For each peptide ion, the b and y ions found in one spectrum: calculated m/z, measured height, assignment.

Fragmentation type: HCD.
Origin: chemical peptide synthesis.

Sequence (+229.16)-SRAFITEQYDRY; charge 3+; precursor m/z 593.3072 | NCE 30
182.08	140	y(1)
237.16	210	b(2)(2+)
272.67	80	b(3)(2+)
317.20	20	b(1)
338.18	999	y(2)
346.21	160	b(4)(2+)
372.67	20	y(5)(2+)
402.75	130	b(5)(2+)
437.19	10	y(6)(2+)
453.21	110	y(3)
453.27	160	b(6)(2+)
473.30	20	b(2)
487.71	20	y(7)(2+)
517.80	589	b(7)(2+)
581.82	659	b(8)(2+)
616.27	220	y(4)
663.36	160	b(9)(2+)
720.87	939	b(10)(2+)
731.36	20	y(11)(2+)
744.33	240	y(5)
873.37	140	y(6)
974.42	220	y(7)
1034.58	20	b(7)
1087.51	40	y(8)
1162.64	20	b(8)
1234.57	10	y(9)
1305.61	10	y(10)

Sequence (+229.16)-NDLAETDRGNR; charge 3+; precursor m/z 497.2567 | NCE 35
175.12	579	y(1)
251.65	939	y(4)(2+)
309.16	130	y(5)(2+)
344.21	50	b(1)
346.18	210	y(3)
359.68	719	y(6)(2+)
424.20	50	y(7)(2+)
459.24	999	b(2)
459.72	80	y(8)(2+)
502.28	100	y(4)
516.27	969	y(9)(2+)
572.32	440	b(3)
572.79	50	b(8)(2+)
573.78	90	y(10)(2+)
601.30	70	b(9)(2+)
643.36	370	b(4)
658.33	400	b(10)(2+)
772.40	300	b(5)
988.48	170	b(7)

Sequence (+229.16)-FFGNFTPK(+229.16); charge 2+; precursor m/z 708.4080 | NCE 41
376.28	190	y(1)
377.24	410	b(1)
473.33	999	y(2)
524.31	170	b(2)
574.38	130	y(3)
581.33	120	b(3)
695.37	370	b(4)
721.44	50	y(4)
835.49	30	y(5)
842.44	220	b(5)
892.51	70	y(6)
943.49	150	b(6)
1039.58	60	y(7)

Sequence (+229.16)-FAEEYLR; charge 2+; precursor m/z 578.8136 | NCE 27
175.12	999	y(1)
288.20	40	y(2)
377.24	220	b(1)
448.28	80	b(2)
451.27	450	y(3)
577.32	210	b(3)
580.31	230	y(4)
706.36	370	b(4)
709.35	30	y(5)
780.39	100	y(6)
869.42	290	b(5)
982.51	210	b(6)

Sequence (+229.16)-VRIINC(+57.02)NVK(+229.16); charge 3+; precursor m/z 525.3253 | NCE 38
243.17	330	b(2)(2+)
299.72	50	b(3)(2+)
329.24	90	b(1)
356.26	50	b(4)(2+)
375.21	10	y(4)(2+)
376.28	999	y(1)
413.28	120	b(5)(2+)
475.34	430	y(2)
485.34	140	b(2)
493.29	150	b(6)(2+)
550.32	529	b(7)(2+)
589.39	300	y(3)
598.42	20	b(3)
599.85	110	b(8)(2+)
623.37	50	y(8)(2+)
749.42	160	y(4)
825.55	70	b(5)
863.46	110	y(5)
976.54	50	y(6)
1089.63	20	y(7)
1099.62	100	b(7)
1198.69	30	b(8)

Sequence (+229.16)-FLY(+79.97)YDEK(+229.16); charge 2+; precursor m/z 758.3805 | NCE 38
376.28	569	y(1)
377.24	969	b(1)
490.32	539	b(2)
505.32	999	y(2)
620.35	230	y(3)
733.35	300	b(3)
783.41	280	y(4)
896.42	110	b(4)
1011.44	440	b(5)
1026.44	130	y(5)
1139.52	180	y(6)
1140.49	180	b(6)

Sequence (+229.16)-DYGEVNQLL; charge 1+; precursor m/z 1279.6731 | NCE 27
345.20	190	b(1)
508.26	210	b(2)
565.28	100	b(3)
694.32	609	b(4)
793.39	749	b(5)
907.44	470	b(6)
935.48	60	y(8)
1035.49	959	b(7)
1148.58	999	b(8)

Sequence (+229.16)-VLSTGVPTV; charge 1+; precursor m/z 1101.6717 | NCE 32
219.13	10	y(2)
316.19	150	y(3)
329.24	260	b(1)
442.32	250	b(2)
573.32	60	y(6)
630.40	160	b(4)
687.42	979	b(5)
786.49	999	b(6)
883.55	10	b(7)

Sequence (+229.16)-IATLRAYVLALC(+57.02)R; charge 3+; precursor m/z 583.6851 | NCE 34
175.12	609	y(1)
316.68	30	y(5)(2+)
335.15	70	y(2)
343.25	150	b(1)
392.77	669	b(5)(2+)
414.29	190	b(2)
428.28	110	b(6)(2+)
448.23	90	y(3)
509.82	100	b(7)(2+)
515.34	150	b(3)
519.27	320	y(4)
559.35	230	b(8)(2+)
615.89	380	b(9)(2+)
628.42	90	b(4)
632.35	559	y(5)
651.41	999	b(10)(2+)
668.38	50	y(11)(2+)
703.90	330	y(12)(2+)
707.95	669	b(11)(2+)
731.42	230	y(6)
787.97	310	b(12)(2+)
894.49	100	y(7)
965.52	210	y(8)
1301.81	40	b(10)

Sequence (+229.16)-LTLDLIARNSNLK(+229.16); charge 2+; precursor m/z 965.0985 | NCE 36
343.25	410	b(1)
376.28	609	y(1)
444.30	220	b(2)
489.36	120	y(2)
557.39	90	b(3)
603.40	50	y(3)
620.38	80	b(9)(2+)
629.40	999	y(9)(2+)
672.41	749	b(4)
686.91	40	y(10)(2+)
690.43	110	y(4)
720.92	110	b(11)(2+)
777.46	80	b(12)(2+)
785.50	210	b(5)
793.97	80	y(12)(2+)
804.48	140	y(5)
898.58	170	b(6)
960.58	70	y(6)
969.62	80	b(7)
1031.62	130	y(7)
1125.72	40	b(8)
1144.70	110	y(8)
1257.78	490	y(9)
1372.81	130	y(10)
1440.84	50	b(11)
1485.90	70	y(11)
1553.92	40	b(12)
1586.94	220	y(12)

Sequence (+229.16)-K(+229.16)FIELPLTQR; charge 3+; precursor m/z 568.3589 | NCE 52
175.12	779	y(1)
294.22	509	b(1)(2+)
303.18	140	y(2)
367.75	609	b(2)(2+)
404.23	180	y(3)
424.29	500	b(3)(2+)
488.82	999	b(4)(2+)
517.31	110	y(4)
545.36	90	b(5)(2+)
587.43	200	b(1)
614.36	270	y(5)
727.45	110	y(6)
734.50	130	b(2)
847.58	60	b(3)
856.49	40	y(7)
969.57	30	y(8)
976.62	70	b(4)
1116.64	20	y(9)

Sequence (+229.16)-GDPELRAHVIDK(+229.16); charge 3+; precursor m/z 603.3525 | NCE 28
287.19	50	b(1)
376.28	370	y(1)
402.22	959	b(2)
420.76	20	y(5)(2+)
449.25	80	b(6)(2+)
456.28	10	y(6)(2+)
484.77	20	b(7)(2+)
491.30	120	y(2)
499.27	20	b(3)
534.33	20	y(7)(2+)
553.30	90	b(8)(2+)
590.87	490	y(8)(2+)
602.84	130	b(9)(2+)
604.39	260	y(3)
628.31	250	b(4)
659.38	50	b(10)(2+)
703.46	160	y(4)
703.92	999	y(10)(2+)
716.89	200	b(11)(2+)
741.40	40	b(5)
761.43	10	y(11)(2+)
840.51	70	y(5)
911.55	90	y(6)
1204.66	10	b(9)

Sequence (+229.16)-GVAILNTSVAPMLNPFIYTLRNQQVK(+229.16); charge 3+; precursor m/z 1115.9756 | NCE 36
287.19	125	b(1)
376.28	874	y(1)
386.26	375	b(2)
457.30	812	b(3)
475.34	62	y(2)
570.38	999	b(4)
683.47	624	b(5)
689.90	62	y(9)(2+)
797.51	375	b(6)
845.50	125	y(5)
868.51	500	y(12)(2+)
898.56	250	b(7)
925.53	187	y(13)(2+)
982.07	62	y(14)(2+)
985.59	437	b(8)
1084.66	312	b(9)
1096.12	874	y(16)(2+)
1131.64	437	y(17)(2+)
1155.69	687	b(10)
1181.17	125	y(18)(2+)
1215.74	125	y(8)
1224.69	187	y(19)(2+)
1275.21	125	y(20)(2+)
1332.23	250	y(21)(2+)
1378.80	250	y(9)
1388.77	250	y(22)(2+)
1480.83	62	y(24)(2+)
1491.88	125	y(10)
1736.01	312	y(12)
1850.05	125	y(13)